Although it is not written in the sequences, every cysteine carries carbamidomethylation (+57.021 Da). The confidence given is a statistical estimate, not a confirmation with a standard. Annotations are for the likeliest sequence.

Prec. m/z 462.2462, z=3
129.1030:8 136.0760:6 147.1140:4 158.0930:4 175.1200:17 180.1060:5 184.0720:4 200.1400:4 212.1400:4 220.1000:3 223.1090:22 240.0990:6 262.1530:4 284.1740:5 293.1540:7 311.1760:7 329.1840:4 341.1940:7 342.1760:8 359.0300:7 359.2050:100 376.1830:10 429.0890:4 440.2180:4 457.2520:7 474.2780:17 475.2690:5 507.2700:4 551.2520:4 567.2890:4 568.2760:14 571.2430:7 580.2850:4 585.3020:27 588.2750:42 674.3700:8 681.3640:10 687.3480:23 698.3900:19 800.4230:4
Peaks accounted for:
| m/z | ion |
|---|---|
| 158.0930 | y1-NH3 |
| 175.1200 | y1 |
| 180.1060 | y3^2 |
| 200.1400 | b2 |
| 262.1530 | y2 |
| 293.1540 | b5^2 |
| 311.1760 | b3-H2O |
| 329.1840 | b3 |
| 341.1940 | y3-H2O |
| 342.1760 | y3-NH3 |
| 359.2050 | y3 |
| 440.2180 | b4-NH3 |
| 567.2890 | b5-H2O |
| 568.2760 | b5-NH3 |
| 571.2430 | y5-NH3 |
| 585.3020 | b5 |
| 588.2750 | y5 |
| 681.3640 | b6-NH3 |
| 687.3480 | y6 |
| 698.3900 | b6 |
| 800.4230 | y7 |
Candidate: KAEQQLVNDPSR
Confidence: 99%
Molecular formula: C57H97N19O21
Monoisotopic mass: 1383.7106 Da
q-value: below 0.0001
Neutral mass: 1383.717 Da
Stretches of unproven order: K1-A2, N8-D9

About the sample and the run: In terms of species, the sample is from Arabidopsis thaliana. Sample conditions: strain: Col-0; genotype: wild type; material: seedlings (cotyledons); treatment: none (no lincomycin); time: 6 days after sowing; extract: soluble protein fraction. The enzyme used for digestion was trypsin. Mass spectrometer used: Q Exactive.